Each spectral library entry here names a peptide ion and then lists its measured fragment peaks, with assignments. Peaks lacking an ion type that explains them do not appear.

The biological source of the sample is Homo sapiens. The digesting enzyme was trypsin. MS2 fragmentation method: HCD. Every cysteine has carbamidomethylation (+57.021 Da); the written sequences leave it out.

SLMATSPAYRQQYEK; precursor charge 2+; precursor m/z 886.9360
1182.589 | 100 y9
1269.630 | 45 y10
1370.666 | 41 y11
1441.696 | 35 y12
201.124 | 27 b2
173.129 | 25 a2
332.164 | 24 b3
786.878 | 21 y13 2+
1572.744 | 16 y13
1497.708 | 14 b13
1334.645 | 13 b12
721.357 | 12 y12 2+
851.426 | 12 y6
635.313 | 11 y10 2+
439.218 | 8 y3
403.200 | 8 b4
1165.569 | 7 y9-NH3
1626.761 | 7 b14
147.113 | 7 y1
591.794 | 7 y9 2+
877.929 | 6 parent-H2O 2+
573.274 | 6 b6-H2O
486.237 | 5 b5-H2O
258.146 | 5 y2-H2O
129.103 | 5 y1-H2O
276.154 | 5 y2
531.267 | 4 b10-NH3 2+
130.086 | 3 y1-NH3
504.244 | 3 b5
203.085 | 3 int MA
173.093 | 2 int AT
Estimated probability: 99%

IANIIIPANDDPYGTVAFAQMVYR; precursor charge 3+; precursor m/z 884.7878
985.492 | 100 y8
412.255 | 79 b4
525.339 | 77 b5
513.192 | 67 int PANDD
136.076 | 62 imm(Y)
299.171 | 55 b3
175.119 | 48 y1
914.462 | 48 y7
767.384 | 47 y6
120.081 | 42 imm(F)
1084.575 | 34 y9
638.424 | 32 b6
508.311 | 31 b5-NH3
1502.735 | 28 y13
338.181 | 27 y2
696.349 | 26 y5
384.260 | 26 a4
1242.635 | 26 y11
1007.967 | 24 y18 2+
621.396 | 24 b6-NH3
1169.075 | 22 y21-NH3 2+
568.291 | 20 y4
169.097 | 19 int PA
1064.514 | 19 y19 2+
437.254 | 18 y3
999.464 | 18 y18-NH3 2+
201.123 | 18 int TV
228.134 | 17 int NI
171.112 | 17 int VA
497.344 | 15 a5
1055.505 | 15 y19-H2O 2+
185.128 | 10 b2
173.129 | 9 int TV-CO
143.118 | 9 int VA-CO
227.175 | 9 int II
186.087 | 9 int AN
200.139 | 8 int NI-CO
199.181 | 8 int II-CO
Estimated probability: 99%

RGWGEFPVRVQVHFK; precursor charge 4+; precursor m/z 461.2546
586.274 | 100 b5
555.333 | 81 y9 2+
457.230 | 35 b4
558.278 | 33 a5
294.182 | 25 y2
129.102 | 20 y1-H2O
679.426 | 18 int PVRVQV
147.113 | 14 y1
628.868 | 12 y10 2+
370.558 | 12 y9 3+
130.086 | 9 y1-NH3
400.208 | 8 b3
546.824 | 7 y9-NH3 2+
506.808 | 7 y8 2+
733.341 | 7 b6
705.347 | 7 a6
580.358 | 6 int PVRVQ
431.240 | 6 y3
429.235 | 5 a4
372.214 | 5 a3
276.171 | 4 y2-H2O
285.135 | 4 int HF
187.072 | 4 int GE
530.308 | 3 y4
569.246 | 3 b5-NH3
334.139 | 3 int GEF
214.130 | 2 b2
620.359 | 2 y10-NH3 2+
257.139 | 2 int HF-CO
353.228 | 2 int PVR
197.103 | 2 b2-NH3
Estimated probability: 99%

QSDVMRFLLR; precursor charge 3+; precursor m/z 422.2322
416.229 | 100 parent-H2O 3+
418.252 | 70 y6 2+
467.786 | 61 y7 2+
525.300 | 54 y8 2+
175.119 | 31 y1
568.816 | 29 y9 2+
548.358 | 19 y4
352.731 | 17 y5 2+
288.203 | 12 y2
120.081 | 12 imm(F)
187.108 | 11 int DV-CO
401.287 | 10 y3
101.071 | 9 a1
818.473 | 9 y6-NH3
199.071 | 9 b2-NH3
88.040 | 8 imm(D)
687.430 | 8 y5-NH3
313.113 | 7 b3-H2O
158.092 | 7 y1-NH3
480.243 | 6 b8-H2O 2+
700.311 | 6 b6-NH3
559.808 | 5 y9-H2O 2+
112.087 | 5 imm(R-NH3)
412.183 | 5 b4-H2O
104.053 | 5 imm(M)
314.095 | 4 b3-NH3
409.739 | 4 y6-NH3 2+
198.087 | 4 b2-H2O
413.167 | 4 b4-NH3
271.176 | 4 y2-NH3
344.220 | 3 y5-NH3 2+
288.149 | 3 int MR
516.295 | 3 y8-H2O 2+
536.786 | 2 b9-H2O 2+
157.109 | 2 y1-H2O
350.166 | 2 b6-H2O 2+
203.067 | 2 int SD
387.217 | 2 int VMR
516.790 | 2 y8-NH3 2+
175.071 | 2 int SD-CO
960.453 | 1 b8-NH3
261.160 | 1 int FL
216.099 | 1 b2
215.103 | 1 int DV
Estimated probability: 99%

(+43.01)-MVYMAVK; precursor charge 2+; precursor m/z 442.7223
104.053 | 100 imm(M)
175.054 | 90 b1
147.059 | 65 a1
611.322 | 50 y5
366.148 | 31 int YMA
136.076 | 29 imm(Y)
147.113 | 27 y1
246.181 | 26 y2
448.258 | 26 y4
710.389 | 24 y6
317.218 | 23 y3
72.081 | 19 imm(V)
465.216 | 19 int VYMA
129.102 | 17 y1-H2O
84.081 | 15 imm(K-NH3)
295.111 | 13 int YM
263.139 | 11 int VY
130.086 | 11 y1-NH3
394.183 | 10 int VYM
274.122 | 9 b2
267.115 | 8 int YM-CO
235.144 | 6 int VY-CO
203.085 | 6 int MA
302.153 | 5 int MAV
228.172 | 3 y2-H2O
143.118 | 2 int AV-CO
171.113 | 2 int AV
Estimated probability: 99%

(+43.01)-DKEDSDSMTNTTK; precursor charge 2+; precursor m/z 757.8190
129.102 | 100 y1-H2O
749.305 | 96 parent-NH3 2+
1099.459 | 79 y10
1228.500 | 58 y11
984.430 | 43 y9
782.369 | 42 y7
678.802 | 38 y12 2+
147.113 | 29 y1
248.161 | 23 y2
1211.479 | 23 y11-NH3
373.171 | 21 int KED
130.087 | 18 y1-NH3
897.389 | 13 y8
416.177 | 12 b3
398.166 | 12 b3-H2O
399.152 | 12 b3-NH3
695.337 | 12 y6
564.301 | 11 y5
531.202 | 10 b4
514.181 | 8 b4-NH3
463.253 | 7 y4
355.161 | 6 int KED-H2O
269.124 | 5 b2-H2O
Estimated probability: 99%